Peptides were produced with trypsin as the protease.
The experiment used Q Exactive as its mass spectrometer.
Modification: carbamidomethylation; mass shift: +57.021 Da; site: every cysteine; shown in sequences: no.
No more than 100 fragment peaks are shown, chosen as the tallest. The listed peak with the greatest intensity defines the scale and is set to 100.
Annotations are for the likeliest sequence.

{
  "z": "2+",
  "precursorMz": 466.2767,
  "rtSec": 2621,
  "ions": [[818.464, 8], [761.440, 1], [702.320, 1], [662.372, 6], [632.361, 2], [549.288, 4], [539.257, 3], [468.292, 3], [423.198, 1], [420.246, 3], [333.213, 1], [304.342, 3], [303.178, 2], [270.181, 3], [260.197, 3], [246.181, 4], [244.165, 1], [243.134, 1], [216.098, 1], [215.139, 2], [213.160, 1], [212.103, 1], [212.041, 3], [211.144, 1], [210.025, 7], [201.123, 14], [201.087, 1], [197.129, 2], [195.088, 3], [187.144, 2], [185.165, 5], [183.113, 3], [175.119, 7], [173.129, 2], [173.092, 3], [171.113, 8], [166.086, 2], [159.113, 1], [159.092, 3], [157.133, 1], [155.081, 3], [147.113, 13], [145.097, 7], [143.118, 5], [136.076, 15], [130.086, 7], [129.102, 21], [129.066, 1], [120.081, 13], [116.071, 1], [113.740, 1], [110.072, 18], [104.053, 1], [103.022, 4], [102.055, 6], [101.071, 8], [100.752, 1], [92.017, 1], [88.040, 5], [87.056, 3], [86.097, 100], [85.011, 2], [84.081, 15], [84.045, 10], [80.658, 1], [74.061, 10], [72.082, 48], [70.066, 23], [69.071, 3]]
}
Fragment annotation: imm(V) = 72.082, imm(E-H2O) = 84.045, imm(K-NH3) = 84.081, imm(L/I) = 86.097, imm(E) = 102.055, y1-H2O = 129.102, y1-NH3 = 130.086, a2 = 143.118, y1 = 147.113, b2 = 171.113, int(VI-CO) = 185.165, int(VI) = 213.160, int(IE-CO) = 215.139, int(IE) = 243.134, y2 = 246.181, b3 = 270.181, y3 = 333.213, y4 = 420.246, y5 = 549.288, y6 = 662.372, y7 = 761.440, y8 = 818.464
Call: IGVIESSVK [high]
Chemical formula: C41H74N10O14 | Calculated mass: 930.5386 Da | Error: +0.3 ppm | Explained intensity: 58% | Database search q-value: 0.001 | Stretches of unproven order: none